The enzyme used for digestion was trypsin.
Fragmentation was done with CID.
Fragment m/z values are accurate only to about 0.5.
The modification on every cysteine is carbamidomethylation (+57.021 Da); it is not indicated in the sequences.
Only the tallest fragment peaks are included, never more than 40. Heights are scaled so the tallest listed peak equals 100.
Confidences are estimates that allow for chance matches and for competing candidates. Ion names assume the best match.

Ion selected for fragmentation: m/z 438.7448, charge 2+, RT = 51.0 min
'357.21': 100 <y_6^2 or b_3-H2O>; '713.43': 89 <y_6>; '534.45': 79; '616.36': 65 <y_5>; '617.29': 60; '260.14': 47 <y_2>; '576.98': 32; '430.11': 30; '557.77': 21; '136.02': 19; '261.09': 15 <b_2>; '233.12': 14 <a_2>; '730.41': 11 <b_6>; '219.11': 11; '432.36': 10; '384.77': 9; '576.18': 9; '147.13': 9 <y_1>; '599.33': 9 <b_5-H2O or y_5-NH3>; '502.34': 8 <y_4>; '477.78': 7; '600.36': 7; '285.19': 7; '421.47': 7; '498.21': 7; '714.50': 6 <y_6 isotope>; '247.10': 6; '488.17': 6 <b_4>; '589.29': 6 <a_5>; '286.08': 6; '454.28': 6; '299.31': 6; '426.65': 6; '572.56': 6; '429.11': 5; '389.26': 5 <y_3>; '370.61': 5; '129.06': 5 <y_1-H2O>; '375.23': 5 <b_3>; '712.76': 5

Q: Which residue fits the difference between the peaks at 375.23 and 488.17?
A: Observed difference: 112.94. Matching residue: leucine or isoleucine (L/I). Residue mass: 113.08.

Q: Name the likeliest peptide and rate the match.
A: YPNLEIK
Confidence: 0.99

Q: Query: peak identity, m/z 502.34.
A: m/z 502.34 is labelled y_4, which refers to the last 4 residues (LEIK), charge 1+.

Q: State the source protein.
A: Porphobilinogen deaminase (hemC, A6QHK4), residues 138 to 144.